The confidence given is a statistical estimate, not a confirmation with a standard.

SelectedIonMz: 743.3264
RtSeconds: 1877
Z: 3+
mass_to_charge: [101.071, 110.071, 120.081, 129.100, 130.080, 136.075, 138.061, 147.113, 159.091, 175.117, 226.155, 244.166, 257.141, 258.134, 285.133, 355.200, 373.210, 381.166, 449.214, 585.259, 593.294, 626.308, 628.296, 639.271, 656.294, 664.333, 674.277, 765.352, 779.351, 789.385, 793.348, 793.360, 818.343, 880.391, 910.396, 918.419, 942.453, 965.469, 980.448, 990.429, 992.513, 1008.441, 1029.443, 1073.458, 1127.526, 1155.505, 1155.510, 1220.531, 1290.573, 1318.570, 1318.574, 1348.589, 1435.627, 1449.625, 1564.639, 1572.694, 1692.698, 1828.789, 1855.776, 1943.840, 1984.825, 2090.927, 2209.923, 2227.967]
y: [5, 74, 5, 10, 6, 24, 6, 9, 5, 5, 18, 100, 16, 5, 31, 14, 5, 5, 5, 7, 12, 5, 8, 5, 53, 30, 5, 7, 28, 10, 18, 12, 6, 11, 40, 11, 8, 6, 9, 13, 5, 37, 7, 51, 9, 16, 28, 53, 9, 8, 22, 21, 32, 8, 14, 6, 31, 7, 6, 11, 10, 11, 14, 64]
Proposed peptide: HFNWAHSQFYMDAGYEPK (prob. 99%)
Explained intensity: 87%; Bonds covered: 16 of 17; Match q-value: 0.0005; Protein match: Vitellogenin-1 (A0A1Z5LIL2); Protein's organism: Ornithodoros moubata; Measured neutral mass: 2226.957 Da
Ions assigned: {"244.166": "y2", "110.071": "immonium H", "2227.967": "prec", "1220.531": "y10", "656.294": "b5", "1073.458": "y9", "910.396": "y8", "1008.441": "b8", "1435.627": "y12", "285.133": "b2", "1692.698": "b14", "664.333": "y6", "1155.510": "b9", "779.351": "y7", "136.075": "immonium Y", "1318.574": "b10", "1348.589": "y11", "226.155": "y2-H2O", "793.348": "b6", "257.141": "a2", "355.200": "y3-H2O", "1564.639": "b12", "990.429": "b8-H2O", "593.294": "y5", "2090.927": "y17", "880.391": "b7", "1943.840": "y16", "129.100": "y1-H2O", "1984.825": "b16", "980.448": "a8", "1290.573": "a10", "147.113": "y1", "1127.526": "a9", "628.296": "a5", "1449.625": "b11", "765.352": "a6", "585.259": "b4", "1855.776": "b15", "818.343": "b13²⁺", "1572.694": "y13", "373.210": "y3", "639.271": "b5-NH3", "159.091": "immonium W", "381.166": "b3-H2O", "120.081": "immonium F", "101.071": "immonium Q"}

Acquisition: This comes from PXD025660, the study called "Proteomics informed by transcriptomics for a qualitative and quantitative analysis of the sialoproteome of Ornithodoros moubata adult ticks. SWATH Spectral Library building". The sample is from Ornithodoros moubata. The study characterises the saliva proteome of adult female and male Ornithodoros moubata soft ticks to find candidate antigens for anti-tick vaccines. Three biological replicate saliva pools per sex were analysed by DDA LC-MS/MS and SWATH-MS, with a pooled sample used to build the SWATH spectral library. This dataset holds the library-building run. Experimental condition: material: saliva; time: adult, newly moulted, 4 months old; treatment: pilocarpine-stimulated salivation. The proteins underwent trypsin digestion. Mass spectrometer used: TripleTOF 6600.